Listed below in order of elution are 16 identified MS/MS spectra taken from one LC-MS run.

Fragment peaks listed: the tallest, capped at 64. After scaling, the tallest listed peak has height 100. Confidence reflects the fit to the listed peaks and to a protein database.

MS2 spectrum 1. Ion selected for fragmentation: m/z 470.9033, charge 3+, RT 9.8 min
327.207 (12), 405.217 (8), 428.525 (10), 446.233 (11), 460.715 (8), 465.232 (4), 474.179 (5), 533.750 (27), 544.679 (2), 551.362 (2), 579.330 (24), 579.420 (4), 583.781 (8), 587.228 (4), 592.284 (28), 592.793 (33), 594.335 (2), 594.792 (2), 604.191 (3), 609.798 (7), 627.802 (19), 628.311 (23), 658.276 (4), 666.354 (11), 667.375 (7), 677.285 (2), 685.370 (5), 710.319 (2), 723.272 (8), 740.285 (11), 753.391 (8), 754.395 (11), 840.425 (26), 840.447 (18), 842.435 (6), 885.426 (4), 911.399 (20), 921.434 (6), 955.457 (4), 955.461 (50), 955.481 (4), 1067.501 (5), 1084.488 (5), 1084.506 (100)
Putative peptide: GVAVEDSSSPHGIR
Conf.: very high
Modifications: none; Molecular formula: C58H95N19O22; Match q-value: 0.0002; Order not shown by the fragments: G1-V2, P10-H11, G12-R14
Fragment assignments:
y10	1084.506
y9	955.461
y11 2+	592.284
b11 2+	533.750
y8	840.425
y5	579.330
b10-H2O	911.399
y12 2+	627.802
b4	327.207
y6	666.354
y7	753.391
y11-NH3 2+	583.781
b13-H2O 2+	609.798
p-NH3 3+	465.232

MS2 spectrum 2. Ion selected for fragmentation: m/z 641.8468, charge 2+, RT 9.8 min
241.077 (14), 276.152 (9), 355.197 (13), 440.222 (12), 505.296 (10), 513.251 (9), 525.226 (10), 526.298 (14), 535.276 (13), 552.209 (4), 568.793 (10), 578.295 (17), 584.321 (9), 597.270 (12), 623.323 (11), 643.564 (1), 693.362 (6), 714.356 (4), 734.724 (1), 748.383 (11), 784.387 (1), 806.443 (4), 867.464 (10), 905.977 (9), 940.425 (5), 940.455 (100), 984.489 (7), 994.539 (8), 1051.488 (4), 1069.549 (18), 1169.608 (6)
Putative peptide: LTKPEMGHLEK
Conf.: very high
Modifications: none; Molecular formula: C56H95N15O17S; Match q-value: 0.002; Order not shown by the fragments: T2-K3, P4-E5, M6-G7, H8-L9
Fragment assignments:
y8	940.455
y4	526.298
KPE internal	355.197
b10 2+	568.793
y2	276.152
y10	1169.608
y6	714.356

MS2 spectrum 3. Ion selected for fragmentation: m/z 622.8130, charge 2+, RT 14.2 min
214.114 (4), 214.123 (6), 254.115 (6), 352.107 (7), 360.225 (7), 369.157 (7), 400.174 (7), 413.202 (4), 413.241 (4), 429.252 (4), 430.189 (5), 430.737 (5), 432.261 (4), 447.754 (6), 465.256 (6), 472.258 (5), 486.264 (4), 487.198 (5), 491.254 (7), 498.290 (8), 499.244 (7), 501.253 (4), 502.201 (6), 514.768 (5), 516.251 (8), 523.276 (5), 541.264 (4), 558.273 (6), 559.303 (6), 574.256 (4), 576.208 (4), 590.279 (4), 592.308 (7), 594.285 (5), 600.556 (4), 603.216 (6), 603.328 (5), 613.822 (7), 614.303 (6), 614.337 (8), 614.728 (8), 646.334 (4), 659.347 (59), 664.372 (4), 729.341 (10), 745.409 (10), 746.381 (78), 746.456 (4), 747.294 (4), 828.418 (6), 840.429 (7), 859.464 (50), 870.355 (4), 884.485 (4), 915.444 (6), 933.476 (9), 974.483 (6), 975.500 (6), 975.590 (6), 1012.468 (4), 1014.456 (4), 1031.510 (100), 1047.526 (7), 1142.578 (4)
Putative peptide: NVGDLSGGELQR
Conf.: high
Modifications: none; Molecular formula: C50H85N17O20; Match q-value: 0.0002; Order not shown by the fragments: N1-V2, G7-R12
Fragment assignments:
y10	1031.510
y7	746.381
y6	659.347
y8	859.464
y7-NH3	729.341
y10 2+	516.251
b5	499.244
p-H2O 2+	613.822
b3-NH3	254.115
y9	974.483
p-NH3 2+	614.303

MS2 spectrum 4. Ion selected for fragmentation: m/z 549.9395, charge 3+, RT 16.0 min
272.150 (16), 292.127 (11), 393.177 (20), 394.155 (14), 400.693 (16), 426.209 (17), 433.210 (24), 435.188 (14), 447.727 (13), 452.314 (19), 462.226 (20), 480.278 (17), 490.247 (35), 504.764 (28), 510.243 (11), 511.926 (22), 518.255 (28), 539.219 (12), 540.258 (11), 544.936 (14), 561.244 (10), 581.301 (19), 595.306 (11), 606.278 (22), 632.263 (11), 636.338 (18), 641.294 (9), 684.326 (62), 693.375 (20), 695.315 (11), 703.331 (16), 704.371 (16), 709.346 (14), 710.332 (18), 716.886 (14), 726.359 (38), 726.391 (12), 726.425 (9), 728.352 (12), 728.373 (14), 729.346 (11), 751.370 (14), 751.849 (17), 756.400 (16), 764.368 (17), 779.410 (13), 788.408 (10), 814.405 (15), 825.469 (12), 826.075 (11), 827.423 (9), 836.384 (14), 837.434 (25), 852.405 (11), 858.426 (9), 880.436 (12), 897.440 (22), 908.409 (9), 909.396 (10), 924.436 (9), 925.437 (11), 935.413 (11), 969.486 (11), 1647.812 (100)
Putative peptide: DHASVQLNVGHLDDK
Conf.: high
Modifications: none; Molecular formula: C69H110N22O25; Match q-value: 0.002; Order not shown by the fragments: D1-L7, G10-H11, L12-K15
Fragment assignments:
p	1647.812
y6	684.326
y4	490.247
b8 2+	433.210
y8	897.440
b7	751.370

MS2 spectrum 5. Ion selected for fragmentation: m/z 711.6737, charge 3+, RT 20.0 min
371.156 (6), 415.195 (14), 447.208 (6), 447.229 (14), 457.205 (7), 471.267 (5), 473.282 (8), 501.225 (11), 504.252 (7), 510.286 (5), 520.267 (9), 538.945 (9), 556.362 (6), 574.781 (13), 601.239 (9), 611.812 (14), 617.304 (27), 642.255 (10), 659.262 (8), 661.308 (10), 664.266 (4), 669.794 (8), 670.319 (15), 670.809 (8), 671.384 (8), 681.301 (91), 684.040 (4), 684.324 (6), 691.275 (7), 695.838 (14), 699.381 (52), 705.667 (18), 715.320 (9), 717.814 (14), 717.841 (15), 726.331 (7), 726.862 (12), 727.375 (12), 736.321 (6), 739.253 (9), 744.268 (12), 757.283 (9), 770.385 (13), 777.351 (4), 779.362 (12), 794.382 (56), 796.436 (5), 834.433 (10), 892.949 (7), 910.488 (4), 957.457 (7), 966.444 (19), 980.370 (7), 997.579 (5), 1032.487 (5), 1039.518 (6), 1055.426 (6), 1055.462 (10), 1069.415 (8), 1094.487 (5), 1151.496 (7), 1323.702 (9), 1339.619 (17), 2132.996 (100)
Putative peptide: GKVWLDPNEGNEISM(ox)ANSR
Conf.: very high
Modifications: oxidation on M15; Molecular formula: C89H141N27O32S; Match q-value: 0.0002; Order not shown by the fragments: G1-W4, L5-D6, G10-E12, A16-R19
Fragment assignments:
p	2132.996
y6	681.301
y7	794.382
b6	699.381
y6-CH4SO	617.304
p-H2O 3+	705.667
b12	1339.619
b13-H2O 2+	717.841
b12 2+	670.319
WLD internal	415.195
y13 2+	717.814
y4	447.229
b14 2+	770.385
b13 2+	726.862
b12-H2O 2+	661.308
b9 2+	520.267
a6	671.384
b9	1039.518
b4	471.267
y10	1094.487
b7	796.436
y6-NH3	664.266
b8	910.488
y7-NH3	777.351

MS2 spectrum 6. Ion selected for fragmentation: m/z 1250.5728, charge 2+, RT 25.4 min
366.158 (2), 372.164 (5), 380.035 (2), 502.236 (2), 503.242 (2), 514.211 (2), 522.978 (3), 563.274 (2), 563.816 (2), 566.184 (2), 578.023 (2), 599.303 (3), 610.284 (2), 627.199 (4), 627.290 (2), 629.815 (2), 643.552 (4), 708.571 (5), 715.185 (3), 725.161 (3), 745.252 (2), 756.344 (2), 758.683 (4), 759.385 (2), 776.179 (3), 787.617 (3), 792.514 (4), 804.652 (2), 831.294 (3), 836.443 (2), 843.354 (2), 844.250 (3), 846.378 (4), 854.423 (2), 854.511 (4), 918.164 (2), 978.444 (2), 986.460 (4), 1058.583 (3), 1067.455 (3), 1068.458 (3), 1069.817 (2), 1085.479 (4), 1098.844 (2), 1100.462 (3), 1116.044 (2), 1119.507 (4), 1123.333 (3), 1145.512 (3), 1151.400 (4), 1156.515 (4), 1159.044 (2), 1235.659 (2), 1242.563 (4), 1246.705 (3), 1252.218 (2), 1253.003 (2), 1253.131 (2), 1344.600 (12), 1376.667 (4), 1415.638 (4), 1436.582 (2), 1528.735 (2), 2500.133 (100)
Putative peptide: ANWGTPTDEIAPETEEPVTEGEK
Conf.: high
Modifications: none; Molecular formula: C107H162N26O43; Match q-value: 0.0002; Order not shown by the fragments: A1-W3, G4-P6, T7-D8, P12-E16, P17-V18, T19-K23
Fragment assignments:
y12	1344.600
b3	372.164
b10	1085.479
b11	1156.515
y13	1415.638
b10-NH3	1068.458
b10-H2O	1067.455
y5	563.274
y7	759.385
y14-NH3 2+	756.344
b8	843.354
b6	627.290
y14	1528.735

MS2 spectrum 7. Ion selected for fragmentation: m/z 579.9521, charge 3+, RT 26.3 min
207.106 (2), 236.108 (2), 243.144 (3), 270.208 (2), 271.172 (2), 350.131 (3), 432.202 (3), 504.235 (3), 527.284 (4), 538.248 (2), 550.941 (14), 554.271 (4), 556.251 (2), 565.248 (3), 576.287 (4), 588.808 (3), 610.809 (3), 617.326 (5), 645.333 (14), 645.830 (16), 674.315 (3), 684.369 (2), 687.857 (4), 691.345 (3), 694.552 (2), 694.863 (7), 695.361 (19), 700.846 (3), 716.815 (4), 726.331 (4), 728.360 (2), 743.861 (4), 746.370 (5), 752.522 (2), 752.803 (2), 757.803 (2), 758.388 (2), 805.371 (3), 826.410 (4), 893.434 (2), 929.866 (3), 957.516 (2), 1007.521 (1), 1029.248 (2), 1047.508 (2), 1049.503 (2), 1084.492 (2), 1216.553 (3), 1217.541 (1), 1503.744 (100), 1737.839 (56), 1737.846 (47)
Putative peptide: SFDVNKPGFEVDDIR
Conf.: very high
Modifications: none; Molecular formula: C77H116N20O26; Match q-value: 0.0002; Order not shown by the fragments: N5-K6, P7-G8, D12-R15
Fragment assignments:
y13	1503.744
p	1737.846
y11 2+ isotope	645.830
y14 3+	550.941
y11 2+	645.333
y12 2+	694.863
y5	617.326
y6	746.370
y13-NH3 2+	743.861
b13-H2O 2+	716.815
b11 2+	610.809
b3	350.131
NK internal	243.144
b6-NH3	674.315
b6	691.345
y2-NH3	271.172
y9	1047.508
y6-H2O	728.360
y7	893.434

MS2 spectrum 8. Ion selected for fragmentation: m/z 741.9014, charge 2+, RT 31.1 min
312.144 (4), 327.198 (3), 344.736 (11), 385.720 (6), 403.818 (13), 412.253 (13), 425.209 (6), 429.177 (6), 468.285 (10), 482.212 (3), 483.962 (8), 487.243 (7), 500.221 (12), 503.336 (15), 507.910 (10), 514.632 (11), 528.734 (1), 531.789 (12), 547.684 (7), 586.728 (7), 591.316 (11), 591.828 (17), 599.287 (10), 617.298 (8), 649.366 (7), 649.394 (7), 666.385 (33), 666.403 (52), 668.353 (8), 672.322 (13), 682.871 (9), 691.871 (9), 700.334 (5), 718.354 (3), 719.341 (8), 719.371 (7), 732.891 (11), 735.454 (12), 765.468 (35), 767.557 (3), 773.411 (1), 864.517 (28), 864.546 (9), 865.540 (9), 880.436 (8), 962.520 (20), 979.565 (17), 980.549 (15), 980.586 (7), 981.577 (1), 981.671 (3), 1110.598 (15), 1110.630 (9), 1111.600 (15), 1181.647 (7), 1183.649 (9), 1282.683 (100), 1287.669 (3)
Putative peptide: TVTAMDVVYSLKR
Conf.: very high
Modifications: none; Molecular formula: C65H111N17O20S; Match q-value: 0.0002; Order not shown by the fragments: T1-V2, S10-R13
Fragment assignments:
y11	1282.683
y6	765.468
y5	666.385
y7	864.517
y8-NH3	962.520
y8	979.565
y4	503.336
y9	1110.598
y9 isotope	1111.600
y10 2+	591.316
p-H2O 2+	732.891
y12-NH3 2+	682.871
y5-NH3	649.366
y10	1181.647
b7-H2O	700.334
b7	718.354

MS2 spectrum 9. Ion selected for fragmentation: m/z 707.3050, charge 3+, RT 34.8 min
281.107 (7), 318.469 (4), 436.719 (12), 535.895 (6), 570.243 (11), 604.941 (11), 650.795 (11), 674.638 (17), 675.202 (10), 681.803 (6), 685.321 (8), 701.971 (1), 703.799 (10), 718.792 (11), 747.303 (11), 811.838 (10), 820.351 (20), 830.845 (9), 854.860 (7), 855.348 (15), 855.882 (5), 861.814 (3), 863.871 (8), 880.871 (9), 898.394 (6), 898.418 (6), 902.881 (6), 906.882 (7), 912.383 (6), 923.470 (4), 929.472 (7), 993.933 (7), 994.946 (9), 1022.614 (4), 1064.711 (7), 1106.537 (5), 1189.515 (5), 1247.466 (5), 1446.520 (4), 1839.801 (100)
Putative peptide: KVEEKEESDDDMGFSLFD
Conf.: high
Modifications: none; Molecular formula: C90H134N20O37S; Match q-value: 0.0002; Order not shown by the fragments: K1-E7, S8-D10, D11-M12, G13-F14
Fragment assignments:
b16	1839.801
b14 2+	820.351
b15-NH3 2+	855.348
b7 2+	436.719
b14-NH3 2+	811.838
b15 2+	863.871
y6	685.321
b17 2+	993.933
b15-H2O 2+	854.860
b10	1189.515

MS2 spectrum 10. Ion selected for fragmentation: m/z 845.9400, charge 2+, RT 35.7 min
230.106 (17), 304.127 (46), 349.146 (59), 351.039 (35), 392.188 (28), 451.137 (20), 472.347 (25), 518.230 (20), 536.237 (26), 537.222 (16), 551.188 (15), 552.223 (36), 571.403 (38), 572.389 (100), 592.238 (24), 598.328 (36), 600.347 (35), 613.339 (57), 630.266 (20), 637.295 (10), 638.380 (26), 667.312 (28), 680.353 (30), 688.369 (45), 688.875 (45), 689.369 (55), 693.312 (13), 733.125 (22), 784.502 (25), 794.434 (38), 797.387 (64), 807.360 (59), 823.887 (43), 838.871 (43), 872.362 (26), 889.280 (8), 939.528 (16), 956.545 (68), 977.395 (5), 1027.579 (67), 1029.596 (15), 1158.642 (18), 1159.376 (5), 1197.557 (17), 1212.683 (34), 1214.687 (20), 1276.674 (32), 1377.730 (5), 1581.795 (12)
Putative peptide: SLDYGQAGDNVGLLLR
Conf.: high
Modifications: none; Molecular formula: C73H119N21O25; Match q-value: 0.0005; Order not shown by the fragments: S1-D3, G8-D9, N10-V11, G12-R16
Fragment assignments:
y9	956.545
y10	1027.579
y13 2+	688.369
y13 2+ isotope	688.875
y5	571.403
y12-NH3 2+	598.328
y12	1212.683
b5	536.237
y7	784.502
b5-H2O	518.230
y9-NH3	939.528

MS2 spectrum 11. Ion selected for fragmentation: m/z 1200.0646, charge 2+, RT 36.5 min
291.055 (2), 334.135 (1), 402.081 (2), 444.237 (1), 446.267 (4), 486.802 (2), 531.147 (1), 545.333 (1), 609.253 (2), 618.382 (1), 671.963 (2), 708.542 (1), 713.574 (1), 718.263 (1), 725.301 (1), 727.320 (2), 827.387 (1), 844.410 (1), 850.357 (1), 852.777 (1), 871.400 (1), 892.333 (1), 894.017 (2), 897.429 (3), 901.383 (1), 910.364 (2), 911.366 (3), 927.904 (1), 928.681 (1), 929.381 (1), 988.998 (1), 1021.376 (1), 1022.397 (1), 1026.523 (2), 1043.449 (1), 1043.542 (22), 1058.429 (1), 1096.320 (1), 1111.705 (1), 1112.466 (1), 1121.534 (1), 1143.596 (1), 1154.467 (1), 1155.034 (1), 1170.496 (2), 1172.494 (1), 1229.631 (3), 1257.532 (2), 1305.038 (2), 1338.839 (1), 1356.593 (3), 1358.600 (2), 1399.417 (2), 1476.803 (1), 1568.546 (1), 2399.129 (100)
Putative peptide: TGYTGEDGFEISVPSENAVDLAK
Conf.: high
Modifications: none; Molecular formula: C104H159N25O40; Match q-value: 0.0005; Order not shown by the fragments: T1-E6, D7-I11, P14-A18, D20-K23
Fragment assignments:
p	2399.129
y10	1043.542
y4	446.267
y12	1229.631
b13	1356.593
b6	609.253
b11	1170.496
b9-H2O	910.364
b12	1257.532
y10-NH3	1026.523
y5	545.333

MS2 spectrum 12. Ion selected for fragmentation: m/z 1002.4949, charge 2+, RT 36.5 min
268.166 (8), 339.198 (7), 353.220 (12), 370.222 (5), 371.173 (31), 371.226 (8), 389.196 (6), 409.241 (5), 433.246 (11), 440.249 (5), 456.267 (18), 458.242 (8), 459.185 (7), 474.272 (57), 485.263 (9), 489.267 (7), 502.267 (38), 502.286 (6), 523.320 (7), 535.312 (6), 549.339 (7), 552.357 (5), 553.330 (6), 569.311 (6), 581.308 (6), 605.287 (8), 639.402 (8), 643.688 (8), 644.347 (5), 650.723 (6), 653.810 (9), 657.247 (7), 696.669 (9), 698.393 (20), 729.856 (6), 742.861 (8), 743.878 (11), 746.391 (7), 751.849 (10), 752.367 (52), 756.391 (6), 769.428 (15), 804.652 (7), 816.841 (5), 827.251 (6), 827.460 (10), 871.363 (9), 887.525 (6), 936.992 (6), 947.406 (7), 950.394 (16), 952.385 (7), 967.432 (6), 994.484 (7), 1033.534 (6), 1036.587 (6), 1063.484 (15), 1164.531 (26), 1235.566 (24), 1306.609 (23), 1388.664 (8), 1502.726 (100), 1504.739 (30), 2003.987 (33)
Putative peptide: MSLGLPVAATINC(cam)ADNTGAK
Conf.: high
Modifications: carbamidomethylation on C13; Molecular formula: C83H142N24O29S2; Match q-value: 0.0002; Order not shown by the fragments: S2-L5, P6-V7, N12-A14, D15-K20
Fragment assignments:
y15	1502.726
a5	474.272
b5	502.267
p	2003.987
b4-H2O	371.173
y11	1164.531
y12	1235.566
y13	1306.609
b7	698.393
y9	950.394
b8	769.428
y10	1063.484
y13 2+	653.810
GLP internal	268.166
y6	605.287
SLGL internal	371.226
y14-NH3	1388.664
y15-H2O 2+	742.861
y19 2+	936.992
b6-H2O	581.308
b11-H2O	1036.587
PVAAT internal	440.249

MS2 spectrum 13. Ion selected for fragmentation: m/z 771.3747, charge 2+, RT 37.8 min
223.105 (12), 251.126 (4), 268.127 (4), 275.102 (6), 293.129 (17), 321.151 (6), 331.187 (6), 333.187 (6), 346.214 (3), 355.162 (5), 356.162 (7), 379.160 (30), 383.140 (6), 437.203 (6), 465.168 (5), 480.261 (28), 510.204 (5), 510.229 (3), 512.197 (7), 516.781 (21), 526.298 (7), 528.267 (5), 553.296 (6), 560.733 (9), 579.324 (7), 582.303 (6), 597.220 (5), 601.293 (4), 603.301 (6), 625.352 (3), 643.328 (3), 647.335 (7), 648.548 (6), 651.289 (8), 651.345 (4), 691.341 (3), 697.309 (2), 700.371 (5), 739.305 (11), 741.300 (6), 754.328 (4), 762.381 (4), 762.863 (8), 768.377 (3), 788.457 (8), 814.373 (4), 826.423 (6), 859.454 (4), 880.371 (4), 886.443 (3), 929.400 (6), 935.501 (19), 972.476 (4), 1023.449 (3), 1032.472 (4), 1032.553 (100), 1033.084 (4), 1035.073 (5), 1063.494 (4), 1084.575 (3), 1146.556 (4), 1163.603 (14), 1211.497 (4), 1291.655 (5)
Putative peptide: SYQMPEQVVFWK
Conf.: very high
Modifications: none; Molecular formula: C73H104N16O19S; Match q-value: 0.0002; Order not shown by the fragments: S1-Y2, E6-V8, F10-K12
Fragment assignments:
y8	1032.553
b3	379.160
y3	480.261
y8 2+	516.781
y7	935.501
y9	1163.603
a2	223.105
p-NH3 2+	762.863
y4	579.324
y9 2+	582.303
PEQVV internal	553.296
PEQ internal	355.162
PEQVVF internal	700.371
y10	1291.655
b4	510.204
p-H2O 2+	762.381
y9-NH3	1146.556
VVF internal	346.214

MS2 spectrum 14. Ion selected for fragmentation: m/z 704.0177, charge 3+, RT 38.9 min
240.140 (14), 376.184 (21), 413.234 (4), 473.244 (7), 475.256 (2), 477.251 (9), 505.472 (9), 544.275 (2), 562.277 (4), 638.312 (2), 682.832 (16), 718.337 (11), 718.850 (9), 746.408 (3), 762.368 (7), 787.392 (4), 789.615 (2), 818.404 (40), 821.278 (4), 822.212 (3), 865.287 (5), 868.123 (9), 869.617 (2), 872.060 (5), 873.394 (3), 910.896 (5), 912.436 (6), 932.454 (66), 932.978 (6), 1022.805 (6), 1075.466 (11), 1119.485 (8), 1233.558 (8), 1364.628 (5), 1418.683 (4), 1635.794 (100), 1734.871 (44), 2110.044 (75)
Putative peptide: VFEVSLADLQKDEDQAFR
Conf.: high
Modifications: none; Molecular formula: C93H144N24O32; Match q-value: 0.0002; Order not shown by the fragments: V1-F2, D8-R18
Fragment assignments:
y14	1635.794
p	2110.044
y16 2+	932.454
y15	1734.871
y14 2+	818.404
b3	376.184
y11 2+	682.832
y12 2+	718.337
y9-NH3	1119.485
y11	1364.628
b5	562.277
y12-NH3	1418.683
b7	746.408
b5-H2O	544.275
b4	475.256

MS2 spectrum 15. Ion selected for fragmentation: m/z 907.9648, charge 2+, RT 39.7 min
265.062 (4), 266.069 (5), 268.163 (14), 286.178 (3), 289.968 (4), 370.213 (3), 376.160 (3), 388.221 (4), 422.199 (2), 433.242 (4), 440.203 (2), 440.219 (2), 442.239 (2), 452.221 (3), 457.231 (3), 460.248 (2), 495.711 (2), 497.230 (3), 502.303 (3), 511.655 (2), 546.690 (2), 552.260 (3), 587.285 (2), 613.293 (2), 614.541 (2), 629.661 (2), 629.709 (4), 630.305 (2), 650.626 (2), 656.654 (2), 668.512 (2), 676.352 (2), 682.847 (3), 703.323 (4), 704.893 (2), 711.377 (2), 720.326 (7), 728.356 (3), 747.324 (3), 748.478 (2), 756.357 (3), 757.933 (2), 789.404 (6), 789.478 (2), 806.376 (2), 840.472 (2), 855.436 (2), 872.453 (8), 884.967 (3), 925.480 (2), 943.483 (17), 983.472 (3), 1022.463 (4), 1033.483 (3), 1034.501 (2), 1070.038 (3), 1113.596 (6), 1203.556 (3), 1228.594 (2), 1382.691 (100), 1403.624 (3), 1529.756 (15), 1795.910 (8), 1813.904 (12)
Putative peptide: ATLFPGDGIGPEIADSVR
Conf.: high
Modifications: none; Molecular formula: C80H127N21O27; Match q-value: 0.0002; Order not shown by the fragments: A1-L3, P5-G6, G8-I9, G10-P11, E12-R18
Fragment assignments:
y14	1382.691
y9	943.483
y15	1529.756
b3-H2O	268.163
b9	872.453
y7	789.404
y11	1113.596
b4	433.242
b3	286.178
y14-H2O 2+	682.847
y9-H2O	925.480
y12	1228.594

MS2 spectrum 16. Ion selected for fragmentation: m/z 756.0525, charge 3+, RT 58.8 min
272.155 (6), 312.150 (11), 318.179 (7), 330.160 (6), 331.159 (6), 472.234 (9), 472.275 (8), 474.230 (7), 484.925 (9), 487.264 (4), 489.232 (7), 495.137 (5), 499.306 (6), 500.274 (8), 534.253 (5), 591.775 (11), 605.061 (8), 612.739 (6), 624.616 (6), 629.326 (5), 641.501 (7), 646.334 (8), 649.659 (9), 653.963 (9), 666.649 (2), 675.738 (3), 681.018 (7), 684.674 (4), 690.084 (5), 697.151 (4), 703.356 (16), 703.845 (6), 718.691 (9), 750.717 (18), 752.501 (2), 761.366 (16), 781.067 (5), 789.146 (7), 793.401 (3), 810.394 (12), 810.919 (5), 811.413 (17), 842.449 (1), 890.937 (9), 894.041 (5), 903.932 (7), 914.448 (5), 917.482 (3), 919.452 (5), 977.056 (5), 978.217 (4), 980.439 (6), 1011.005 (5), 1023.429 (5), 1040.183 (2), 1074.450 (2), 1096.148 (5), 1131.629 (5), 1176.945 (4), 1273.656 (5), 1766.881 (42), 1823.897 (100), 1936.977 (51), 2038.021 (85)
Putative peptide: DITLGFVDLLRDDFVEQDR
Conf.: high
Modifications: none; Molecular formula: C100H156N26O34; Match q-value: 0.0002; Order not shown by the fragments: D1-I2, V7-D8, L9-R11, D12-F14, V15-R19
Fragment assignments:
y15	1823.897
y17	2038.021
y16	1936.977
y14	1766.881
y11 2+	703.356
y13 2+	810.394
b3-H2O	312.150
b5	500.274
y16 3+	646.334
a5	472.275
y15-NH3 2+	903.932
LGF internal	318.179
b3	330.160
b14 2+	810.919
y8	1023.429
b6-H2O	629.326
y17-NH3 2+	1011.005

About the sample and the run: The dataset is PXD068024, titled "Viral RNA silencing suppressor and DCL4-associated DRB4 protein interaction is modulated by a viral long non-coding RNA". The sample under study is from Nicotiana benthamiana. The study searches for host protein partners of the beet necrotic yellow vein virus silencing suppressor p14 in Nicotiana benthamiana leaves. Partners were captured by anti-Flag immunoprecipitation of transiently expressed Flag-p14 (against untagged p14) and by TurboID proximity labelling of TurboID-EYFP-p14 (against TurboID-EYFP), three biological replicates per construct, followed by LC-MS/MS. Conditions of this sample: material: leaf; treatment: TurboID-EYFP-p14 (bait); extract: streptavidin enrichment of biotinylated proteins; dose: 200 µM biotin; time: 40 h post-infiltration plus 6 h biotin; method: timsTOF Pro 2, DDA. enzyme=trypsin.